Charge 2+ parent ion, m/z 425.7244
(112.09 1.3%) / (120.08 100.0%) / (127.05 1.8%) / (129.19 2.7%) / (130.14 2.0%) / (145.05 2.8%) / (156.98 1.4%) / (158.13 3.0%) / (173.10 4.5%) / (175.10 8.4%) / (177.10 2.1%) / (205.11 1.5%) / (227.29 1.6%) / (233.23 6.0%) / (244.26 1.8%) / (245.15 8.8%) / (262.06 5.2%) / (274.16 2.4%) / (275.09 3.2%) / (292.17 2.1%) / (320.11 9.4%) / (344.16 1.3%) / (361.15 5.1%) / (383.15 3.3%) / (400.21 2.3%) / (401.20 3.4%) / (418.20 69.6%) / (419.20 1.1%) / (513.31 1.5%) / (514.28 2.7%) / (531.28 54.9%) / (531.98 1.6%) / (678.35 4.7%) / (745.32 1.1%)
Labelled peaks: 175.10 is y1 +R; 262.06 is y2 +S; 361.15 is y3 +V; 418.20 is y4 +G; 531.28 is y5 +L; 678.35 is y6 +F; 173.10 is b2 +DG; 320.11 is b3 +F; 158.13 is y1-NH3; 245.15 is y2-NH3; 400.21 is y4-H2O; 401.20 is y4-NH3; 513.31 is y5-H2O; 514.28 is y5-NH3; 145.05 is a2; 292.17 is a3; 120.08 is imm. F; 419.20 is y4 M+1
Candidate peptides: {"DGFLGVSR": "secure, 99%"}
PTMs: none | Precursor error: -0.3 ppm | Share of listed intensity explained: 89% | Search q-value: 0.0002 | Observed mass: 849.434 Da

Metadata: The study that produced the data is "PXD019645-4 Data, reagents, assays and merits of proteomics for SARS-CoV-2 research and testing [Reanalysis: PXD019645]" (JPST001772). Digestion: trypsin. Mass spectrometer used: Orbitrap Fusion Lumos. Fragment masses are of low resolution, good to about 0.5 m/z.